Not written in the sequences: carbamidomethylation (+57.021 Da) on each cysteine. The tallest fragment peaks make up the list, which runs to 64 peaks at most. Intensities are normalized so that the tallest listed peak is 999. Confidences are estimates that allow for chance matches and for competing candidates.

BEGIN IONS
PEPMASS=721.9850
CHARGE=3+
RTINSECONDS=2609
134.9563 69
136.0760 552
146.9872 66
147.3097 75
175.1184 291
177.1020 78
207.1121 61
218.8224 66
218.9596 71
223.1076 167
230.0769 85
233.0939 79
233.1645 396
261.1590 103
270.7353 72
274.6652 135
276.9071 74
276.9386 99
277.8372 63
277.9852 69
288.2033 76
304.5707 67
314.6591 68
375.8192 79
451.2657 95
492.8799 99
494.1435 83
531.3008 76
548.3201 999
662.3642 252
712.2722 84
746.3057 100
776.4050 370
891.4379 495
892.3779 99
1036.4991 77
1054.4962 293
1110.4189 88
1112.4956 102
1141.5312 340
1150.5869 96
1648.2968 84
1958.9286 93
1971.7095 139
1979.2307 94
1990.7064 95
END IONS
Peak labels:
* 548.3201 = y4
* 136.0760 = Y immonium
* 891.4379 = y7
* 233.1645 = a2
* 776.4050 = y6
* 1141.5312 = y9
* 1054.4962 = y8
* 175.1184 = y1
* 662.3642 = y5
* 274.6652 = y4^2
* 261.1590 = b2
* 746.3057 = b7-NH3
* 892.3779 = b8
* 451.2657 = y3
* 230.0769 = internal ND
* 1036.4991 = y8-H2O
* 288.2033 = y2
* 531.3008 = y4-NH3
Sequences that fit:
1. FLGSNDEEMSYDNNPYIR (99%)
Mods: none | Formula: C93H134N24O34S | Theoretical neutral mass: 2162.9215 Da | Precursor error: +5.4 ppm | Backbone bonds with an ion: 11 of 17 | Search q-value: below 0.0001

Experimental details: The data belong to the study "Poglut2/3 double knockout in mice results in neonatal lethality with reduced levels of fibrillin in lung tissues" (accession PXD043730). The specimen is from Mus musculus. Cleavage enzyme: trypsin. Mass spectrometer Q Exactive, fragmentation HCD.